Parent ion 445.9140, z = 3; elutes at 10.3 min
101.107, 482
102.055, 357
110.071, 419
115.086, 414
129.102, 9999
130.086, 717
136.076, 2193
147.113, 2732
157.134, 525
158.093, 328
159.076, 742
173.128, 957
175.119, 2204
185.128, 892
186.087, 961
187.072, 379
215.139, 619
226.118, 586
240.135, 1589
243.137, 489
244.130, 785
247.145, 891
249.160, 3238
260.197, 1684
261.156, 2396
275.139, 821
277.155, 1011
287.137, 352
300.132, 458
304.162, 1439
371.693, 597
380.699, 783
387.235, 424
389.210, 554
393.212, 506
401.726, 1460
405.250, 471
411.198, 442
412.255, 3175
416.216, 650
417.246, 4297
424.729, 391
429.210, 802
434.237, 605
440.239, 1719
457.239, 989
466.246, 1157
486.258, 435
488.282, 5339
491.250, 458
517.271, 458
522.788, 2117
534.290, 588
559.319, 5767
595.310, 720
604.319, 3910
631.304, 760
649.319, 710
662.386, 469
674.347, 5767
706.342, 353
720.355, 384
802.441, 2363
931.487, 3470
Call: KYIEKDAALER
Posterior probability: 0.99
Mods: none | Calculated monoisotopic mass: 1334.7194 Da | Intensity explained: 64% | Bonds covered: 10 of 10 | From protein: Chaperone protein ClpB (clpB, B2UQD4) | Protein positions: 320-330 | Species: Akkermansia muciniphila | Measured neutral mass: 1334.720 Da | Residues whose order the peaks leave open: none
Annotated peaks:
101.107, 482 a1
102.055, 357 E immonium
110.071, 419 n/a
115.086, 414 n/a
129.102, 9999 n/a
130.086, 717 n/a
136.076, 2193 Y immonium
147.113, 2732 n/a
157.134, 525 AL-CO internal
158.093, 328 y1-NH3
159.076, 742 DA-CO internal
173.128, 957 n/a
175.119, 2204 y1
185.128, 892 AL internal
186.087, 961 n/a
187.072, 379 DA internal
215.139, 619 n/a
226.118, 586 n/a
240.135, 1589 n/a
243.137, 489 n/a
244.130, 785 KD internal
247.145, 891 n/a
249.160, 3238 YI-CO internal
260.197, 1684 n/a
261.156, 2396 n/a
275.139, 821 b2-NH3
277.155, 1011 YI internal
287.137, 352 y2-NH3
300.132, 458 n/a
304.162, 1439 y2
371.693, 597 n/a
380.699, 783 b6-NH3^2
387.235, 424 b3-H2O
389.210, 554 b6^2
393.212, 506 y7-NH3^2
401.726, 1460 y7^2
405.250, 471 b3
411.198, 442 n/a
412.255, 3175 n/a
416.216, 650 b7-NH3^2
417.246, 4297 y3
424.729, 391 b7^2
429.210, 802 n/a
434.237, 605 n/a
440.239, 1719 parent-NH3^3
457.239, 989 y8-H2O^2
466.246, 1157 y8^2
486.258, 435 IEKD internal
488.282, 5339 y4
491.250, 458 n/a
517.271, 458 n/a
522.788, 2117 y9^2
534.290, 588 b4
559.319, 5767 y5
595.310, 720 y10-H2O^2
604.319, 3910 y10^2
631.304, 760 n/a
649.319, 710 n/a
662.386, 469 b5
674.347, 5767 y6
706.342, 353 n/a
720.355, 384 n/a
802.441, 2363 y7
931.487, 3470 y8

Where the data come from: organism=Akkermansia muciniphila ATCC BAA-835. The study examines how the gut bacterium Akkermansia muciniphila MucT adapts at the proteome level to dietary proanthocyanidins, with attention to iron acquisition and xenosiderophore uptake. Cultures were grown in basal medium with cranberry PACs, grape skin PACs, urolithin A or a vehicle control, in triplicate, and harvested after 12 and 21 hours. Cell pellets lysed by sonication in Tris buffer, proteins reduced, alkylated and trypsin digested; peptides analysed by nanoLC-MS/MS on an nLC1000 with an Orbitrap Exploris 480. The sample: strain: MucT (ATCC BAA-835); material: cells; medium: basal medium; treatment: vehicle control; time: 12 h. enzyme=trypsin. MS2 spectra: HCD, acquired on Orbitrap Exploris 480.